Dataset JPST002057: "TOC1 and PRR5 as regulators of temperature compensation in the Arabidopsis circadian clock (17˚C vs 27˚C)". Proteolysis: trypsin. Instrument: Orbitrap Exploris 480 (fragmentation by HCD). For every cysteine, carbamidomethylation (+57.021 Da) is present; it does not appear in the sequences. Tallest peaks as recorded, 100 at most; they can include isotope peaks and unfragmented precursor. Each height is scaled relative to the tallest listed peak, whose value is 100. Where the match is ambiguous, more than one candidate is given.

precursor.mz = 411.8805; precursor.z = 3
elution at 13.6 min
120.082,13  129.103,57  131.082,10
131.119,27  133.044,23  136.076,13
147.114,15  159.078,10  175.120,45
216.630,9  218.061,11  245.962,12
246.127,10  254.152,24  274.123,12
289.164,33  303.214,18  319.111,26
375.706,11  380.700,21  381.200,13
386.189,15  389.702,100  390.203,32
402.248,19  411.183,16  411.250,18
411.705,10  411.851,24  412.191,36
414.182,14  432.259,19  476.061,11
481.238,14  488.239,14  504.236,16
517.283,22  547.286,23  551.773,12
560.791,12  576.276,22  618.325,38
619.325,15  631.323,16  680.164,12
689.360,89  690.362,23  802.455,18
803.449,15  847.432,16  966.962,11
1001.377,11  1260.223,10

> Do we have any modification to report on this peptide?
No, none.

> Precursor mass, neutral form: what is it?
1232.620 Da, which is the difference m/z − 1.00728 multiplied by 3.

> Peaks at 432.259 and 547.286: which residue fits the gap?
The step is 115.027; aspartate (D) has residue mass 115.027 and matches it.

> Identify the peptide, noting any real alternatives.
ICGTIAADEKR
ID confidence: confident, 99%

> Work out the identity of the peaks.
133.044 -> Imm-C(cam); 175.120 -> y1; 216.630 -> y3 2+; 246.127 -> a2; 274.123 -> b2; 303.214 -> y2; 319.111 -> int(CGT); 414.182 -> b4-H2O; 432.259 -> y3; 547.286 -> y4; 551.773 -> y10-H2O 2+; 618.325 -> y5; 619.325 -> y5 iso1; 689.360 -> y6; 690.362 -> y6 iso1; 802.455 -> y7

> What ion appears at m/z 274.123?
That's b2 at m/z 274.123, in other words the first 2 residues (IC), charge 1+.